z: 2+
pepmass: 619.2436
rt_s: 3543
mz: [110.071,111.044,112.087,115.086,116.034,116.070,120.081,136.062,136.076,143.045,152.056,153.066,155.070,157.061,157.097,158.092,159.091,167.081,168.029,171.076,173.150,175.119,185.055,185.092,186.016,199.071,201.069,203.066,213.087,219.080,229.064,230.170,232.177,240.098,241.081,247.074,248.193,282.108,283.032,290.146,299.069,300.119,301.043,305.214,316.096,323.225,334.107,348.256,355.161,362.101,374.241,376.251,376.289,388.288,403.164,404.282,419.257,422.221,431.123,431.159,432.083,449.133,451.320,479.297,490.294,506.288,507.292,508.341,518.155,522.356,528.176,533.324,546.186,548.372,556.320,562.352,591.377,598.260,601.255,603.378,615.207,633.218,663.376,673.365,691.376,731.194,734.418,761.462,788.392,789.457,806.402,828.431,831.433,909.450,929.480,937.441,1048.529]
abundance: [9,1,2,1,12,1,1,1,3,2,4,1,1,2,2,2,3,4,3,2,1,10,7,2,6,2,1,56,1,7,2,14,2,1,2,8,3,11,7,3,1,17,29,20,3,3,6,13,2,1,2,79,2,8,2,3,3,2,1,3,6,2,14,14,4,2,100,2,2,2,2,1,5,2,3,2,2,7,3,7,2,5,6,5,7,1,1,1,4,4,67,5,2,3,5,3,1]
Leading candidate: (tmtpro)-AMPSDMDS(ph) (near certain, 99%)
Modifications: a TMTpro tag on the N-terminus and phosphorylation on S8
Elemental formula: C40[13C]7H78N9[15N]2O21PS2
Theoretical neutral mass: 1236.4728 Da
Mass error: -0.1 ppm
Matched intensity: 70%
Protein match: Receptor expression-enhancing protein 4 (Reep4, Q8K072)
Location: 250-257
Species: Mus musculus
Order not fixed by the main ion series: P3-S4
Peak assignments: 157.097 [PS-28 internal], 167.081 [PS-18 internal], 185.092 [PS internal], 186.016 [y1], 203.066 [y2-98], 219.080 [DM-28 internal], 247.074 [DM internal], 282.108 [PSD-18 internal], 283.032 [y2-18], 300.119 [PSD internal], 301.043 [y2], 305.214 [cleaved tag], 334.107 [y3-98], 348.256 [a1], 362.101 [DMD internal], 376.251 [b1], 431.159 [MPSD internal], 432.083 [y3], 449.133 [y4-98], 479.297 [a2], 507.292 [b2], 546.186 [PSDMD internal], 633.218 [y6-98], 673.365 [b4-18], 691.376 [b4], 731.194 [y6], 788.392 [b5-18], 806.402 [b5], 909.450 [a6], 937.441 [b6]

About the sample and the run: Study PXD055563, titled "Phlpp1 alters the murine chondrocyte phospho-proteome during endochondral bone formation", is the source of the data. Material from Mus musculus was analysed. Recorded for this sample: material: chondrocytes; extract: phosphopeptide enriched (Fe-NTA); fraction: 09. Digestion of the proteins employed trypsin. MS used: Orbitrap Fusion Lumos.